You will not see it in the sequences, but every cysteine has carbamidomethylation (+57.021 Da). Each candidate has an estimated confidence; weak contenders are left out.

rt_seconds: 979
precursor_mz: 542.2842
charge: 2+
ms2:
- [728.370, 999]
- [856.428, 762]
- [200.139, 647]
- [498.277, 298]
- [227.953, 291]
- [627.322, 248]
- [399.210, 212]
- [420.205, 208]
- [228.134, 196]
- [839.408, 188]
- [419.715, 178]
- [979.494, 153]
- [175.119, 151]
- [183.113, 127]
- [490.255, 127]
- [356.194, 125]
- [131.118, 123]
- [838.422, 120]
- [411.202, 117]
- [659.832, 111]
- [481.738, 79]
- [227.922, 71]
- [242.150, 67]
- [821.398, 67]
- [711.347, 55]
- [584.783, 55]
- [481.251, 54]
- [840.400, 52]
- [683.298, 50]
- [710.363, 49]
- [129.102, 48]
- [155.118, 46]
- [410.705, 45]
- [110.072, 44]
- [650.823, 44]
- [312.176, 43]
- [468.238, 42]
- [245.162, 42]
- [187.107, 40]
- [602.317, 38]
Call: NLQTEVSHR
Certainty: very strong
PTMs: none
Formula: C44H74N16O16
Precursor mass error: +6.4 ppm
Intensity explained: 73%
Cleavages seen: 7 of 8
Peak assignments:
m/z 728.37: y6
m/z 856.43: y7
m/z 200.14: a2
m/z 498.28: y4
m/z 627.32: y5
m/z 399.21: y3
m/z 420.21: y7-NH3^2+
m/z 228.13: b2
m/z 839.41: y7-NH3
m/z 419.72: y7-H2O^2+
m/z 175.12: y1
m/z 356.19: b3
m/z 838.42: y7-H2O
m/z 242.15: LQ internal
m/z 711.35: y6-NH3
m/z 481.25: y4-NH3
m/z 710.36: y6-H2O
m/z 110.07: imm. H
m/z 312.18: y2
m/z 187.11: VS internal

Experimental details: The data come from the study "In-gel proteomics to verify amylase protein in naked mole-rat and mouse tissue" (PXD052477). The study's record names Mus musculus and Heterocephalus glaber. Sample details: extract: in-gel tryptic digest. Proteins were digested with trypsin. Precursors were fragmented using HCD; instrument: Orbitrap Exploris 480.